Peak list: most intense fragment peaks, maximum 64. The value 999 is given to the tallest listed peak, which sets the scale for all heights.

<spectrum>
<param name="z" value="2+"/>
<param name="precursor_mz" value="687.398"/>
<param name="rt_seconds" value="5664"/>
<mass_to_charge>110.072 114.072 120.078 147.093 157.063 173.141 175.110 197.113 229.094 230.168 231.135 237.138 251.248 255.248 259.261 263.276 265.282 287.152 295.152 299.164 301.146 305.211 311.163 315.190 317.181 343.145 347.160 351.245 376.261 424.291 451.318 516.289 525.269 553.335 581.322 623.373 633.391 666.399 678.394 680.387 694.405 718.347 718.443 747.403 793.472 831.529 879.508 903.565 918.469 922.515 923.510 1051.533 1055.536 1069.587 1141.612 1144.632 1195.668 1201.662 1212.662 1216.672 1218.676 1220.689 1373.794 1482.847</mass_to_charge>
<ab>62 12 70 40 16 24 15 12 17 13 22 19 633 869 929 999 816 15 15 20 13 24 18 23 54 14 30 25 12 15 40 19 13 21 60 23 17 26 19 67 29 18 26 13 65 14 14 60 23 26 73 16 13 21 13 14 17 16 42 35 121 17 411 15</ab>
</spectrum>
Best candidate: (+304.21)-FELGGDK(+304.21)
Certainty: 70%
Peak annotations: 451.318 (y1), 623.373 (y3), 680.387 (y4), 793.472 (y5), 922.515 (y6), 581.322 (b2), 694.405 (b3), 424.291 (a1), 553.335 (a2), 678.394 (precursor-18^2), 1373.794 (precursor), 120.078 (immonium F), 305.211 (intact tag)

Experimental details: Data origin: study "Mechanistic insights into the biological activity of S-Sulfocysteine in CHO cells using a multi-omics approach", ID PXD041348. Source organism: Cricetulus griseus. Enzyme used for proteolysis: trypsin. Which instrument? timsTOF Pro.